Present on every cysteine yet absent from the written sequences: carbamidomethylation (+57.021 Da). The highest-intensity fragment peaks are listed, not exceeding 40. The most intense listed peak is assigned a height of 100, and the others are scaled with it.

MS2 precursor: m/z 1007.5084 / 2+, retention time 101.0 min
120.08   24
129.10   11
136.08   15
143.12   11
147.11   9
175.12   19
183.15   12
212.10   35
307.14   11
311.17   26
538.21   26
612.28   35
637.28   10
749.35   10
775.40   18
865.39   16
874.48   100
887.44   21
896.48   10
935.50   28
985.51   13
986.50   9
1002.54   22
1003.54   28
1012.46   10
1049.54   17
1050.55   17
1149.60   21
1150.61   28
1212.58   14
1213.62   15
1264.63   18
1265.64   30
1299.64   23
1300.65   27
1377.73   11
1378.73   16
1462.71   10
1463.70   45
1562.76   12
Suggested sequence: GLAPNVYSYNPLISAFCK
Posterior probability: 0.90
Formula: C93H140N22O26S
Calculated mass: 2013.0030 Da
Matched intensity: 33%
Source protein: Uncharacterized protein (KIW84_063868, A0A9D4WB09)
Position in protein: 365-382
Organism: Pisum sativum
Identified fragments: 120.08 (imm(F)), 129.10 (y(1)-H2O), 136.08 (imm(Y)), 143.12 (a(2)), 147.11 (y(1)), 307.14 (y(2)), 311.17 (PNV internal), 612.28 (y(5)), 935.50 (y(8)), 1049.54 (y(9)), 1050.55 (y(9) isotope), 1212.58 (y(10)), 1299.64 (y(11)), 1300.65 (y(11) isotope), 1462.71 (y(12))

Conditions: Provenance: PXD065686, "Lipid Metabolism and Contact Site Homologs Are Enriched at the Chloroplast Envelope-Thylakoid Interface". The sample derives from Lathyrus oleraceus. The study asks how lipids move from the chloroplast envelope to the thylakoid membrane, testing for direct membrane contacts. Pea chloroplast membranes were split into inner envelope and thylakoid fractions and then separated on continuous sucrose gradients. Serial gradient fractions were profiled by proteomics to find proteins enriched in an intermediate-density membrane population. Sample conditions: material: chloroplast membrane fraction; extract: sucrose gradient membrane fraction, in-gel tryptic digest. Digestion of the proteins employed trypsin. The data come from Orbitrap Eclipse.